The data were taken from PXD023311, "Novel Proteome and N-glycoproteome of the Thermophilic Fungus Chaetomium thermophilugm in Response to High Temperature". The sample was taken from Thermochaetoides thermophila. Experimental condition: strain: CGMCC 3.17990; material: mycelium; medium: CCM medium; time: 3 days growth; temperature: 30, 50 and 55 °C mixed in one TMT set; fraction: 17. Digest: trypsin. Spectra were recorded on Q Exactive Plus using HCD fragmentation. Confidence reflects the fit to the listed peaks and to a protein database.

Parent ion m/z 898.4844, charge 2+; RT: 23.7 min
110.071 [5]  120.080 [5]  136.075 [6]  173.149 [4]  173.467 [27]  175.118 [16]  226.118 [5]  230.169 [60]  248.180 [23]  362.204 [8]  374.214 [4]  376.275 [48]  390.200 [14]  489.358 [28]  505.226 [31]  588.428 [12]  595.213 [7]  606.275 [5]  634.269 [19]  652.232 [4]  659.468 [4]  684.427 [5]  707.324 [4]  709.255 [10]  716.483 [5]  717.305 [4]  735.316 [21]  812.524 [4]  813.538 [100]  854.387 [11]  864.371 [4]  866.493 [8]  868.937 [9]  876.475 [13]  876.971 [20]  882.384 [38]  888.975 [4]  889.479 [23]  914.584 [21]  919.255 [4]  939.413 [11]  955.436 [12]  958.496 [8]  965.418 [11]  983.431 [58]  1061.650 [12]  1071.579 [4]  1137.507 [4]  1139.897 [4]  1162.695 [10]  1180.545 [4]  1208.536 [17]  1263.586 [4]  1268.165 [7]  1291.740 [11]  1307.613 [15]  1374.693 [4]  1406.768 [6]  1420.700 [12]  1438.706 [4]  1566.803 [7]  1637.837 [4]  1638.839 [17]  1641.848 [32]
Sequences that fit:
#1 (tmt)-C(cam)DETFTPGAVLK(tmt) (firm, 99%)
Formula: C74[13C]8H132N16[15N]2O24S
Calculated monoisotopic mass: 1794.9592 Da
Mass error: -2.7 ppm
Explained intensity: 70%
Bonds covered: 11 of 11
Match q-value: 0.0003
Measured neutral mass: 1794.954 Da
Residues whose order the peaks leave open: none
Peaks accounted for: 813.538 y6 | 230.169 tag ion | 983.431 b6 | 376.275 y1 | 882.384 b5 | 505.226 b2 | 489.358 y2 | 889.479 prec-H2O++ | 914.584 y7 | 735.316 b4 | 634.269 b3 | 1208.536 b9 | 1307.613 b10 | 390.200 b1 | 1420.700 b11 | 1061.650 y8 | 955.436 a6 | 588.428 y3 | 965.418 b6-H2O | 1291.740 y10 | 854.387 a5 | 1162.695 y9 | 362.204 a1 | 1406.768 y11 | 120.080 F immonium | 606.275 a3 | 716.483 y5 | 226.118 PGA internal | 717.305 b4-H2O | 659.468 y4 | 1137.507 b8 | 707.324 a4 | 1180.545 a9 | 864.371 b5-H2O